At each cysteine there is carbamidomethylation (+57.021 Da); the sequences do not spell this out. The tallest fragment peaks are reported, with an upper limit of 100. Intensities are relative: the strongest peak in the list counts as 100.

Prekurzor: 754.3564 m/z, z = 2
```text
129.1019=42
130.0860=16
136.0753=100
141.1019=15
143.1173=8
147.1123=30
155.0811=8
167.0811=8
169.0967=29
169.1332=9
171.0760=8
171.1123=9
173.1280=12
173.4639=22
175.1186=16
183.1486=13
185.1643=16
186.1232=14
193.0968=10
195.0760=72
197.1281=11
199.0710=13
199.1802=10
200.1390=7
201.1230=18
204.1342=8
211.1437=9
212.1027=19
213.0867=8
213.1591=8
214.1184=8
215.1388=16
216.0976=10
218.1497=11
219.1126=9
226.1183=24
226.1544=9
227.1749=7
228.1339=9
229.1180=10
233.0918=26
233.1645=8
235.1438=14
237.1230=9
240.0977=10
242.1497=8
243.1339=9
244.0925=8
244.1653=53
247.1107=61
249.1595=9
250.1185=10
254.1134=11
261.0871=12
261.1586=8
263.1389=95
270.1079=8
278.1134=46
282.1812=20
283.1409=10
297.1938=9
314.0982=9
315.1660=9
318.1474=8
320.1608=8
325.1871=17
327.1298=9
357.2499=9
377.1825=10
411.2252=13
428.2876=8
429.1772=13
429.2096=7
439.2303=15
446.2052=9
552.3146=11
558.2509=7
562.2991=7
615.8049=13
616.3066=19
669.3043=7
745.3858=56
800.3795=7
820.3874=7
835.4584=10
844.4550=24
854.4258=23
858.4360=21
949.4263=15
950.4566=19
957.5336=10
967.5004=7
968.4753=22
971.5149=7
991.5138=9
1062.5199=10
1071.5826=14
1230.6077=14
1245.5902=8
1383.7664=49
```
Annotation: {"136.0753": "Y immonium", "263.1389": "y2", "278.1134": "b2", "282.1812": "PAL internal", "616.3066": "y11++ isotope", "949.4263": "y8", "1230.6077": "y11", "615.8049": "y11++", "429.1772": "b4-NH3", "411.2252": "PALE internal", "261.0871": "b2-NH3", "1062.5199": "y9", "377.1825": "y3", "283.1409": "NPA internal", "250.1185": "a2", "446.2052": "b4", "315.1660": "EGK internal", "1245.5902": "b11", "429.2096": "EGKN internal", "820.3874": "y7", "562.2991": "y5"}
Leading candidate: YNPALEEEGKNPF
Confidence: 0.99
Molecular formula: C68H98N16O23; Monoisotopic mass: 1506.6991 Da; Precursor error: -0.5 ppm; Neutral mass: 1506.698 Da; Cleavage: one end was not made by the enzyme; Order not shown by the fragments: Y1-N2, P3-A4, G9-K10, P12-F13

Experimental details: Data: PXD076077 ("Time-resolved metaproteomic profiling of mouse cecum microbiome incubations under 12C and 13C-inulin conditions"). Protease: trypsin. The mass spectrometer used was Orbitrap Fusion, with HCD as the fragmentation method.